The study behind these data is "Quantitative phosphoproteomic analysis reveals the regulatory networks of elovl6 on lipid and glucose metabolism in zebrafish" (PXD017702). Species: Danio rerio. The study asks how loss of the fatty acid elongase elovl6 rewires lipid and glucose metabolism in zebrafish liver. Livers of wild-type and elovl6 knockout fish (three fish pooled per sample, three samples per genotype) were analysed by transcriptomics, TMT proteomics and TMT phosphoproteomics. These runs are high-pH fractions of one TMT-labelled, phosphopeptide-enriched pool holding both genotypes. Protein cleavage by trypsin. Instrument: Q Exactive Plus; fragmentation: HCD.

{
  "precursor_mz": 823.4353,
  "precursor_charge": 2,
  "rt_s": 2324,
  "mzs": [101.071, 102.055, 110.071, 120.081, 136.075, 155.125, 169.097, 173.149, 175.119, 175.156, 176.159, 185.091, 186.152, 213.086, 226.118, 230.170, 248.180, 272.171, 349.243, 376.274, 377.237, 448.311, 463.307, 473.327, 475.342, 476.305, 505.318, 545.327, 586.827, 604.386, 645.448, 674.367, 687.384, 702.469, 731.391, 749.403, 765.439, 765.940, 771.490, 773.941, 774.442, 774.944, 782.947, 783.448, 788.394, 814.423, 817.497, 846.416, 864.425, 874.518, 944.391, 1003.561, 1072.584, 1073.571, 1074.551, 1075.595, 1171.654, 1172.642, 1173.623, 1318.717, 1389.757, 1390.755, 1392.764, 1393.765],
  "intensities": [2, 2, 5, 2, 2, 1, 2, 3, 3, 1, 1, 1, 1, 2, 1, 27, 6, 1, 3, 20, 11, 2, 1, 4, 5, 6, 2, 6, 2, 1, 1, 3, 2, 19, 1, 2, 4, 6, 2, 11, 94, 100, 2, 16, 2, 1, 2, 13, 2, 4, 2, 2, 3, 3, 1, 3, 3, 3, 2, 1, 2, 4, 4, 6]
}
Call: (+229.16)-FVS(+79.97)EGDGGIVK(+229.16) (99%)
Elemental formula: C65[13C]8H119N14[15N]2O24P; Calculated monoisotopic mass: 1644.8530 Da; Share of listed intensity explained: 73%; Cleavages seen: 9 of 10; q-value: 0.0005; Species: Danio rerio; Residues whose order the peaks leave open: G8-I9
Fragment ions: [(102.055, "immonium E"), (120.081, "immonium F"), (230.170, "tag ion"), (349.243, "a1"), (376.274, "y1"), (377.237, "b1"), (448.311, "a2"), (475.342, "y2"), (476.305, "b2"), (545.327, "b3-H3PO4"), (645.448, "y4"), (674.367, "b4-H3PO4"), (702.469, "y5"), (731.391, "b5-H3PO4"), (774.442, "precursor-H3PO4^2"), (774.944, "precursor-H3PO4^2 iso1"), (814.423, "precursor-H2O^2"), (817.497, "y6"), (846.416, "b6-H3PO4"), (874.518, "y7"), (944.391, "b6"), (1003.561, "y8"), (1072.584, "y9-H3PO4"), (1171.654, "y10-H3PO4")]